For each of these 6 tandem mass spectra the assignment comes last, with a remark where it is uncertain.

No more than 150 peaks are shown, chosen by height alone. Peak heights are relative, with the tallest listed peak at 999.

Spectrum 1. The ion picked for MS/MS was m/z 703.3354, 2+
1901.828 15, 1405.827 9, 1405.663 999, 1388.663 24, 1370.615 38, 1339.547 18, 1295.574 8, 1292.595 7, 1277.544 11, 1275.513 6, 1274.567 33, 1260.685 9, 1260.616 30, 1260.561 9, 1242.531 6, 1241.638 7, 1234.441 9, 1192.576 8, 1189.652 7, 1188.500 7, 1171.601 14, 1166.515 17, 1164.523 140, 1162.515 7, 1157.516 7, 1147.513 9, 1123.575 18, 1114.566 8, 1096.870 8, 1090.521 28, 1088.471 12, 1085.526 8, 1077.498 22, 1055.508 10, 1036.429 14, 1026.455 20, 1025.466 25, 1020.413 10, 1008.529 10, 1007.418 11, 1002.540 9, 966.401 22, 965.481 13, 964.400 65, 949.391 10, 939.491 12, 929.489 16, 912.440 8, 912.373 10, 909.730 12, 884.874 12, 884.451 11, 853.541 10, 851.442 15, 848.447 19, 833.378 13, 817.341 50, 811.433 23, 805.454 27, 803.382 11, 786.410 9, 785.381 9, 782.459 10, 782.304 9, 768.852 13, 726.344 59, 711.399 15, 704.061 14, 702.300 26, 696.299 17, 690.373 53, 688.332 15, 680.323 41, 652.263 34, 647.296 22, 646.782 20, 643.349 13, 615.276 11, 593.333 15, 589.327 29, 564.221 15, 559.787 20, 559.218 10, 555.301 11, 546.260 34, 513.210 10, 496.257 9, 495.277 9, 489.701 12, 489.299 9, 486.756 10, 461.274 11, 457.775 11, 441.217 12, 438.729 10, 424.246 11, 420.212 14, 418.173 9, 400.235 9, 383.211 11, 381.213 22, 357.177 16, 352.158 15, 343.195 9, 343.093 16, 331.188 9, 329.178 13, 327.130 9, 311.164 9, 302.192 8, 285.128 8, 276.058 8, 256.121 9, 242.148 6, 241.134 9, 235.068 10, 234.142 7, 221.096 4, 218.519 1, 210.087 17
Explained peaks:
| m/z | ion |
|---|---|
| 234.142 | y(2) |
| 242.148 | b(2) |
| 329.178 | b(3) |
| 381.213 | y(3) |
| 589.327 | b(5) |
| 646.782 | y(11)++ |
| 680.323 | y(6) |
| 726.344 | b(6) |
| 817.341 | y(7) |
| 964.400 | y(8) |
| 1025.466 | b(9) |
| 1077.498 | y(9) |
| 1147.513 | y(10)-NH3 |
| 1164.523 | y(10) |
| 1242.531 | b(11)-NH3 |
| 1274.567 | y(11)-H2O |
| 1292.595 | y(11) |
| 1405.663 | p |
Interpretation: LQSLFDSPDFSK with a sodium ion in place of a proton (+21.982 Da); the site is not settled - high

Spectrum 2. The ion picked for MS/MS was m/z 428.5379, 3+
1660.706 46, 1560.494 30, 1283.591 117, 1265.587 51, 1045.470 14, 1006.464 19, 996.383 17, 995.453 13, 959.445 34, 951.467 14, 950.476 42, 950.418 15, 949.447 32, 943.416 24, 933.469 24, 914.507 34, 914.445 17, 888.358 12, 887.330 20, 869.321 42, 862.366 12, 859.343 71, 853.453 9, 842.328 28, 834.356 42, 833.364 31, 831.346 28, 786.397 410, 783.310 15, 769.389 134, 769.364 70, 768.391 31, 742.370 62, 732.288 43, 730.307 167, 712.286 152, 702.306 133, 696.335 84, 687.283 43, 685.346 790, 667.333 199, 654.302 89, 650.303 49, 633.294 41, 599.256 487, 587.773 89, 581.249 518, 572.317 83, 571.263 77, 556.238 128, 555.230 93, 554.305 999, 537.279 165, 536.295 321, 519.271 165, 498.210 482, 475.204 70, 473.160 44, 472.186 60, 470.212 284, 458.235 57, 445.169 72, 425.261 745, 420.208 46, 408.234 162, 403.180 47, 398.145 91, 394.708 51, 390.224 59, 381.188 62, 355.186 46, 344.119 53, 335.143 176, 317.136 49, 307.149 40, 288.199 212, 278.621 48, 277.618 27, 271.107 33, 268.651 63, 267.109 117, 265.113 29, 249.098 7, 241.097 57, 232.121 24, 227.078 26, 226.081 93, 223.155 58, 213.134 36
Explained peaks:
| m/z | ion |
|---|---|
| 213.134 | y(3)++ |
| 241.097 | b(4)-NH3++ |
| 249.098 | int. EH-H2O |
| 267.109 | int. EH |
| 268.651 | y(4)-H2O++ |
| 288.199 | y(2) |
| 307.149 | a(3) |
| 317.136 | b(3)-H2O |
| 335.143 | b(3) |
| 408.234 | y(3)-NH3 |
| 425.261 | y(3) |
| 470.212 | a(4) |
| 498.210 | b(4) |
| 536.295 | y(4)-H2O |
| 537.279 | y(4)-NH3 |
| 554.305 | y(4) |
| 571.263 | a(5) |
| 581.249 | b(5)-H2O |
| 599.256 | b(5) |
| 667.333 | y(5)-H2O |
| 685.346 | y(5) |
| 702.306 | a(6) |
| 712.286 | b(6)-H2O |
| 730.307 | b(6) |
| 768.391 | y(6)-H2O |
| 769.364 | y(6)-NH3 |
| 786.397 | y(6) |
| 831.346 | a(7) |
| 842.328 | b(7)-NH3 |
| 859.343 | b(7) |
| 949.447 | y(7) |
| 996.383 | b(8) |
| 1045.470 | y(8)-H2O |
| 1283.591 | p |
Interpretation: HT(-18.01)NYTMEHIR - high
Bond coverage: 6 of 9
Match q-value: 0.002
Order not fixed by the main ion series: H1-N3, I9-R10

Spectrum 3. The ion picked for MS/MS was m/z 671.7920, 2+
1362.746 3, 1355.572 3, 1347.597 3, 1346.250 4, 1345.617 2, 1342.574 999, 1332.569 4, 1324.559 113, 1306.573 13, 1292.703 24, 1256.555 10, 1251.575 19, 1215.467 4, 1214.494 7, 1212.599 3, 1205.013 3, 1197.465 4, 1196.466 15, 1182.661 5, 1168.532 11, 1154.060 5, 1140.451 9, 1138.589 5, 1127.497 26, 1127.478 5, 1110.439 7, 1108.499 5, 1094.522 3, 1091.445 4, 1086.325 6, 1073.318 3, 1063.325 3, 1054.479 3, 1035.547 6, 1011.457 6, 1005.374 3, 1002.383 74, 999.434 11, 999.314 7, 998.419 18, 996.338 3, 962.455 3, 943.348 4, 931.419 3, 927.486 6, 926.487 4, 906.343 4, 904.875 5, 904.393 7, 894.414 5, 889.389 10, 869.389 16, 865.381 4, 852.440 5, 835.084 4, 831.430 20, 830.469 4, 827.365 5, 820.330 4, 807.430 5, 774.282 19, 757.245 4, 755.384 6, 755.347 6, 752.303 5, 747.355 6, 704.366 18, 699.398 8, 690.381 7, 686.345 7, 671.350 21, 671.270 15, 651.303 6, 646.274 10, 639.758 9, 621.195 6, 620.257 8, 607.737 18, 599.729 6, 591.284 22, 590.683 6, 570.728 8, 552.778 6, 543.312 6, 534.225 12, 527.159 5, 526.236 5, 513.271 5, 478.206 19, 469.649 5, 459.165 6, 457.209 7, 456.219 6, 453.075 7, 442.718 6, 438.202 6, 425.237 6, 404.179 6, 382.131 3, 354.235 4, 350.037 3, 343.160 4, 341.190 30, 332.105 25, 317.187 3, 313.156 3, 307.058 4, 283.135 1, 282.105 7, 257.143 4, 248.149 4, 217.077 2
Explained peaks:
| m/z | ion |
|---|---|
| 217.077 | b(2) |
| 332.105 | b(3) |
| 341.190 | y(3) |
| 478.206 | y(4) |
| 591.284 | y(5) |
| 621.195 | b(5)-H2O |
| 686.345 | y(6)-H2O |
| 704.366 | y(6) |
| 752.303 | b(6) |
| 865.381 | b(7) |
| 1002.383 | b(8) |
| 1011.457 | y(8) |
| 1108.499 | y(9)-H2O |
| 1196.466 | b(10) |
| 1197.465 | b(10) M+1 |
| 1342.574 | p |
Interpretation: SEDC(+57.02)FILDHGK + a sodium ion in place of a proton (+21.982 Da) (site open) - low

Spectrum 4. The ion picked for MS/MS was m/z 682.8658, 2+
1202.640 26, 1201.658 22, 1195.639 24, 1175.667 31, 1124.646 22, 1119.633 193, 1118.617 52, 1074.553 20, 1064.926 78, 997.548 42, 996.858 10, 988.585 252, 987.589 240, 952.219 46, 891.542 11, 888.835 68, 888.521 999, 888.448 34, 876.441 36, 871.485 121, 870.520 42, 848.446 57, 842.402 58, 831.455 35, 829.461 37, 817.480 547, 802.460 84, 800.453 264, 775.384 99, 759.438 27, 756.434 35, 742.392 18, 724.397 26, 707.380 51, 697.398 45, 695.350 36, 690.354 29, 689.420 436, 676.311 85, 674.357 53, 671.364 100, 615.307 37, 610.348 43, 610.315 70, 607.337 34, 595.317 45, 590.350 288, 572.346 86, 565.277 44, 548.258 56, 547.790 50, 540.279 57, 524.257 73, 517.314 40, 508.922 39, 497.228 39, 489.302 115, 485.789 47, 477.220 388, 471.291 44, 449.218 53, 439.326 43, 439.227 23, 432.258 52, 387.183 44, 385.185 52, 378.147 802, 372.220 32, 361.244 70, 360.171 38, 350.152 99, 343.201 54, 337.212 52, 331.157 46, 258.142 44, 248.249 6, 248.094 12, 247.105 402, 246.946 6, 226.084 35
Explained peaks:
| m/z | ion |
|---|---|
| 247.105 | b(2) |
| 343.201 | int. QTL |
| 350.152 | a(3) |
| 361.244 | y(3) |
| 378.147 | b(3) |
| 471.291 | y(4)-H2O |
| 477.220 | b(4) |
| 485.789 | y(9)-NH3++ |
| 489.302 | y(4) |
| 548.258 | b(5) |
| 572.346 | y(5)-H2O |
| 590.350 | y(5) |
| 674.357 | p-NH3++ |
| 676.311 | b(6) |
| 689.420 | y(6) |
| 775.384 | b(7) |
| 800.453 | y(7)-NH3 |
| 817.480 | y(7) |
| 870.520 | y(8)-H2O |
| 871.485 | y(8)-NH3 |
| 876.441 | b(8) |
| 888.521 | y(8) |
| 987.589 | y(9) |
| 988.585 | y(9) M+1 |
| 1118.617 | y(10) |
| 1175.667 | y(11) |
Interpretation: (+26.02)-YGMVAQVTQTLK - high
Bond coverage: 9 of 11
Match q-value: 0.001
Order not fixed by the main ion series: T10-K12

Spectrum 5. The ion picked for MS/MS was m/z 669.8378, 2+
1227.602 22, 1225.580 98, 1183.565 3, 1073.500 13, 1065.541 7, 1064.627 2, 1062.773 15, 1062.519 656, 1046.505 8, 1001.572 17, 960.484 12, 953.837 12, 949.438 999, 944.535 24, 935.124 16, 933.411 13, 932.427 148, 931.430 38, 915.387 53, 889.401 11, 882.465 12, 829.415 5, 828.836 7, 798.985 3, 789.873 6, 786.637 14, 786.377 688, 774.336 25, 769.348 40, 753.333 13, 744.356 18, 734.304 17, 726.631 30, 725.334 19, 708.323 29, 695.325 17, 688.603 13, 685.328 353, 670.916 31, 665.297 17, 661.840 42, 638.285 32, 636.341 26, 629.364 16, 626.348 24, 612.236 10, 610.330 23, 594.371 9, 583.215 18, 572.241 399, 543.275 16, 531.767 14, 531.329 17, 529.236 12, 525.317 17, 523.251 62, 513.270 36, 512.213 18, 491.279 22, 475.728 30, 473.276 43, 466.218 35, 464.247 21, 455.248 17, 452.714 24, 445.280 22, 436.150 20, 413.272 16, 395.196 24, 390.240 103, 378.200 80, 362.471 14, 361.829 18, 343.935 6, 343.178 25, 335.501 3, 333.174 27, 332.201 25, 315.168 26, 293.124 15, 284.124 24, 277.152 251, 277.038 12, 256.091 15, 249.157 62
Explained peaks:
| m/z | ion |
|---|---|
| 249.157 | a(2) |
| 277.152 | b(2) |
| 343.178 | y(3) |
| 378.200 | int. LYT |
| 390.240 | b(3) |
| 466.218 | y(8)-H2O++ |
| 523.251 | y(9)-NH3++ |
| 531.767 | y(9)++ |
| 572.241 | y(5) |
| 636.341 | b(5)-H2O |
| 685.328 | y(6) |
| 769.348 | y(7)-NH3 |
| 786.377 | y(7) |
| 931.430 | y(8)-H2O |
| 932.427 | y(8)-NH3 |
| 949.438 | y(8) |
| 1062.519 | y(9) |
| 1225.580 | y(10) |
Interpretation: IYLYTLNDN(-17.03)AR - low; IYLYTLN(-17.03)DNAR - very low

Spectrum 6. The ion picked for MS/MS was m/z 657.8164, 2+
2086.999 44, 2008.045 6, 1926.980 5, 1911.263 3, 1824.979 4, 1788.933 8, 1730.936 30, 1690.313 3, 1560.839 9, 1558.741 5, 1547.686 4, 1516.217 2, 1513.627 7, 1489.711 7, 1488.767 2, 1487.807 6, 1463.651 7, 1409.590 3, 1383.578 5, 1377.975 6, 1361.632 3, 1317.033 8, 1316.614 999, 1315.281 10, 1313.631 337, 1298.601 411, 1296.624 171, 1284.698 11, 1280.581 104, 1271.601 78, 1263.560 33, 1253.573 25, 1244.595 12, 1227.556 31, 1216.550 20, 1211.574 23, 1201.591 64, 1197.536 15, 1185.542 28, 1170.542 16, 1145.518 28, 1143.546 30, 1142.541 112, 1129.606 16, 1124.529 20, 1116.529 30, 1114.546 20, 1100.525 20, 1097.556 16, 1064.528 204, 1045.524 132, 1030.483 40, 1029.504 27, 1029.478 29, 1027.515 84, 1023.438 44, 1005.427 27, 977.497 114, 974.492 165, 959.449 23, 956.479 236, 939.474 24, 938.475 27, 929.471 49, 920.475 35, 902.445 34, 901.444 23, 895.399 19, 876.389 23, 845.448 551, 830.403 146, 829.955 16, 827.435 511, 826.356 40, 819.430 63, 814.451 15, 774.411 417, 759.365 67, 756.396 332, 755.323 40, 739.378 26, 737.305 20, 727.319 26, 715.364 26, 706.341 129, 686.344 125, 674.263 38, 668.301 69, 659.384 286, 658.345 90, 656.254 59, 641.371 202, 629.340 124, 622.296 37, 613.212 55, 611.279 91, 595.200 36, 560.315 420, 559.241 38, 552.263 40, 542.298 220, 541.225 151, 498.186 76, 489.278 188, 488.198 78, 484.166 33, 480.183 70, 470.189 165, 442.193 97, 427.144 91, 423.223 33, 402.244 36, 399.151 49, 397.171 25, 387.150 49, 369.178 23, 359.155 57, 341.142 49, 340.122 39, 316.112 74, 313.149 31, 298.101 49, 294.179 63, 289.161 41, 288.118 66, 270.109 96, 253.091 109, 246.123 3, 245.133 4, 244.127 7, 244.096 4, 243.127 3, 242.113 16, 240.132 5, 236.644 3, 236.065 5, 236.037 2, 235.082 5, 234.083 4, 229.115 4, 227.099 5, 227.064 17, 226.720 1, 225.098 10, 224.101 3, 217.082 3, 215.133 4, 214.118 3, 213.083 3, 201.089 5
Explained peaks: none made
Interpretation: not identified

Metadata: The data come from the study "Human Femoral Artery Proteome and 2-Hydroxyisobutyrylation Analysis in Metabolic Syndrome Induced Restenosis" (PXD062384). The specimen is from Homo sapiens. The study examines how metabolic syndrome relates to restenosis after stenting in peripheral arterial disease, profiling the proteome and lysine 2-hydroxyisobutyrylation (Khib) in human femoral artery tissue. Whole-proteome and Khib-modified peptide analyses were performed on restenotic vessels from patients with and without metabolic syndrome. Cleaved with trypsin. Analysis was carried out on timsTOF Pro. Processing: isotope clusters collapsed and converted to charge 1; other peaks left as measured.